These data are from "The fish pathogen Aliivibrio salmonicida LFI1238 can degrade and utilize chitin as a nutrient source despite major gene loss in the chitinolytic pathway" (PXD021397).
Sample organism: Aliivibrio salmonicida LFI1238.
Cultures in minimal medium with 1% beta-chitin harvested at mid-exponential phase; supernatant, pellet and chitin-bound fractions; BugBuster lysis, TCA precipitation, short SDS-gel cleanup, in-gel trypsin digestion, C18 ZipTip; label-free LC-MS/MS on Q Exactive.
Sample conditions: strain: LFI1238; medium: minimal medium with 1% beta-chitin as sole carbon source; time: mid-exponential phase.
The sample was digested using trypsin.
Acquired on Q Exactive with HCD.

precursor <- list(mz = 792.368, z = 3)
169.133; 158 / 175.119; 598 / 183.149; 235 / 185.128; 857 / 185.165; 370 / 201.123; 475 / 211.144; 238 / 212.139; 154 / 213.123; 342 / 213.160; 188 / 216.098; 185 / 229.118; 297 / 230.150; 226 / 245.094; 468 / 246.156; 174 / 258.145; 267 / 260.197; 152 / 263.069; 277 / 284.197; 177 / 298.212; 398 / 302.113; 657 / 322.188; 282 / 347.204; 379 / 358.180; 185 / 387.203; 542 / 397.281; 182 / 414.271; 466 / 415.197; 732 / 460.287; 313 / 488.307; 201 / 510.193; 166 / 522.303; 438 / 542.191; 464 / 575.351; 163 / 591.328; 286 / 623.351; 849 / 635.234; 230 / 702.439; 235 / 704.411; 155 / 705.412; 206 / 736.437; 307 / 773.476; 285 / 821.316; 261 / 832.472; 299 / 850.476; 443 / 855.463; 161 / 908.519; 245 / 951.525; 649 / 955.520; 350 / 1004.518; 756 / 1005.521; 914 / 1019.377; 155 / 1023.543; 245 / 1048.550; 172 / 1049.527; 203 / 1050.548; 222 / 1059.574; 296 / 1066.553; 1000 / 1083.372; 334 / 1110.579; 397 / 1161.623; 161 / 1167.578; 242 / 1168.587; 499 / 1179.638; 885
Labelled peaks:
175.12	y1
212.14	b2-64
322.19	y2
522.30	y4
542.19	b8^2+
623.35	y5
635.23	b5
736.44	y6
821.32	b6
832.47	y7-18
850.48	y7
951.53	y8
1019.38	b8-64
1048.55	y9-18
1049.53	y9-17
1066.55	y9
1083.37	b8
1161.62	y10-18
1179.64	y10
Proposed peptide: M[+15.9949]KDDEWM[+15.9949]DILDTNLTSIFR - almost certain, 99%
Modified residues: oxidation on M1 and oxidation on M7
Elemental formula: C102H159N25O36S2
Theoretical neutral mass: 2374.0821 Da
Intensity explained: 35%
Protein: 3-oxoacyl-[acyl-carrier-protein] reductase (fabG, B6EJ00)
Location: 99-117
Taxon: Aliivibrio salmonicida
Neutral mass: 2374.082 Da
Stretches of unproven order: M1-E5, M7-D8, S16-I17